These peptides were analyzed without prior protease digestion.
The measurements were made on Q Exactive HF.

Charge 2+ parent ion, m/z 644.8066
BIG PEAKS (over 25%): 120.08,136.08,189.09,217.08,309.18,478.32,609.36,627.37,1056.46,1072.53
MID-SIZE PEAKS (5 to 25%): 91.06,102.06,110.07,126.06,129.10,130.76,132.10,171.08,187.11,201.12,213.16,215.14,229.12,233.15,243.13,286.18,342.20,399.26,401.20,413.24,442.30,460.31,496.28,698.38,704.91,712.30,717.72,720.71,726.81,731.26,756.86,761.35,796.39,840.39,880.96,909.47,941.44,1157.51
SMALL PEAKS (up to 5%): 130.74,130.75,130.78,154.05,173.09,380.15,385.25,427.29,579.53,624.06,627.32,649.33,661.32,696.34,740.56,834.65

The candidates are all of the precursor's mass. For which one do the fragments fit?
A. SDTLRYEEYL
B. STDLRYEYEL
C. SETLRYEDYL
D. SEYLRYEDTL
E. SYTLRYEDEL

Answer: D
Ion matches (b and y): 2 for A, 3 for B, 4 for C, 11 for D and 2 for E.

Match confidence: very high
Ions assigned: y1+ = 132.10 | y2+ = 233.15 | y6+ = 796.39 | y7+ = 909.47 | y8+ = 1072.53 | b2+ = 217.08 | b3+ = 380.15 | b5+ = 649.33 | b7+ = 941.44 | b8+ = 1056.46 | b9+ = 1157.51 | y2-H2O+ = 215.14 | a2+ = 189.09 | immonium E = 102.06 | immonium Y = 136.08